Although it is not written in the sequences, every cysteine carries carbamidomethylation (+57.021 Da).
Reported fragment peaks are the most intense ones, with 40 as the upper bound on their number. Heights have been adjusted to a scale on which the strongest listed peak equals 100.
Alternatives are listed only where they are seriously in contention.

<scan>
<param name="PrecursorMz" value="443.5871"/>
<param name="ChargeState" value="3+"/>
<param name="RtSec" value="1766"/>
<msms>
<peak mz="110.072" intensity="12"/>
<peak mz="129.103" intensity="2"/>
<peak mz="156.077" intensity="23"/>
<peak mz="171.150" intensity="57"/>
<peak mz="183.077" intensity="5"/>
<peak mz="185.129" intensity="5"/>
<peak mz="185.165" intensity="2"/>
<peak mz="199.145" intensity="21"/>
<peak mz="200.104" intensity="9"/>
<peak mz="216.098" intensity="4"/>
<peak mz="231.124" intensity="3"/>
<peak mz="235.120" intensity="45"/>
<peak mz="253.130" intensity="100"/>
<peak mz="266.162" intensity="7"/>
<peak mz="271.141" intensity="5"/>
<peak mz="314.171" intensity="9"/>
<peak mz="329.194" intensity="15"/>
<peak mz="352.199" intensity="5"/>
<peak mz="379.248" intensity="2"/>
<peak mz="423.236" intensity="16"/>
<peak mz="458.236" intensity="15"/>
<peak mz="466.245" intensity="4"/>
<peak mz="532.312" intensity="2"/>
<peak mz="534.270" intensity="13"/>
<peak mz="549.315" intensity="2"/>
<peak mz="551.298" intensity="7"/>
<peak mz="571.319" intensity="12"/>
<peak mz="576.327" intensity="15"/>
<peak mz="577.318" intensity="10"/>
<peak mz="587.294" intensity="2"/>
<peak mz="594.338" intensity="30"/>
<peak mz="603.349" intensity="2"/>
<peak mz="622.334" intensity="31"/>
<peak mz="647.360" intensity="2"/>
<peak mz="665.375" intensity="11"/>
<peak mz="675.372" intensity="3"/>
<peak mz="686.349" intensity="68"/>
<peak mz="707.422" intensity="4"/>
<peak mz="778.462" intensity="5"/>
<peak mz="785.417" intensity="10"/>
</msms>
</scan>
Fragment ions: 110.072 -> imm(H), 156.077 -> y1, 185.129 -> internal-IA, 200.104 -> internal-AQ, 216.098 -> internal-TN, 235.120 -> y2-H2O, 253.130 -> y2, 266.162 -> b2, 271.141 -> internal-AQA, 352.199 -> y3, 423.236 -> y4, 466.245 -> internal-HTNI, 534.270 -> y5-NH3, 551.298 -> y5, 576.327 -> b5-H2O, 594.338 -> b5, 622.334 -> y6, 707.422 -> b6, 778.462 -> b7
Possible sequences: {"KHTNIIAQAVPH": "99%"}
Modifications: none; Molecular formula: C59H97N19O16; Mass error: +2.6 ppm; Intensity explained: 57%; Protein: Ran-binding protein 6 (RANBP6, O60518); Position in protein: 304-315; Protein's organism: Homo sapiens; Measured neutral mass: 1327.739 Da

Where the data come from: The sample was prepared from Homo sapiens. Peptides were fragmented with HCD.